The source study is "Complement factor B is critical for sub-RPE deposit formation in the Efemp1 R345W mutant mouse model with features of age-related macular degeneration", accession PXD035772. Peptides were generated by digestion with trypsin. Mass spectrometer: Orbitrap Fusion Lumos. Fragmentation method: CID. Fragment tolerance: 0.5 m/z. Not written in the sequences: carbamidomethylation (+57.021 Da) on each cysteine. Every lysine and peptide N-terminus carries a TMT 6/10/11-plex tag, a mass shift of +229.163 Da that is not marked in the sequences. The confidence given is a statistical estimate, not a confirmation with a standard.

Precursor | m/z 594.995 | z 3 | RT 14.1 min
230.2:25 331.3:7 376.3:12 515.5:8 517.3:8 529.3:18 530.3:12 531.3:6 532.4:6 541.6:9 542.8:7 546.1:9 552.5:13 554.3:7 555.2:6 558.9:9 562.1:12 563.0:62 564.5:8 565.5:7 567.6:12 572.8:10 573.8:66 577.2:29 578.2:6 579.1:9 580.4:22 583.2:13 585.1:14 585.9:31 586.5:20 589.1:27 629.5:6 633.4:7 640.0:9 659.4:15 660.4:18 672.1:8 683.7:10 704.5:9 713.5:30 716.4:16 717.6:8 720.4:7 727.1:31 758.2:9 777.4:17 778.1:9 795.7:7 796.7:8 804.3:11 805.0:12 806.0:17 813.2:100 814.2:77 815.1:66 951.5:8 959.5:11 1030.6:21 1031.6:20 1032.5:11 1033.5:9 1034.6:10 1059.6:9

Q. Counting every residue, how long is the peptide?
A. Length: 14 residues.

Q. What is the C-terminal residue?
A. Lysine (K).

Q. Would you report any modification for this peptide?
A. No.

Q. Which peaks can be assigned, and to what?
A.
376.3,y1
640.0,y11++
683.7,y12++
727.1,y13++
331.3,b1
562.1,b4
633.4,b5
720.4,b6
951.5,b9
704.5,b13++
629.5,y3-NH3
716.4,y4-NH3
589.1,parent-H2O+++
717.6,y4-NH3 isotope

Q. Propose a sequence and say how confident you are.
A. TSSGASSSGVSNRK
Confidence: 99%

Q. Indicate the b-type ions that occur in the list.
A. b1, b4, b5, b6, b9 and b13.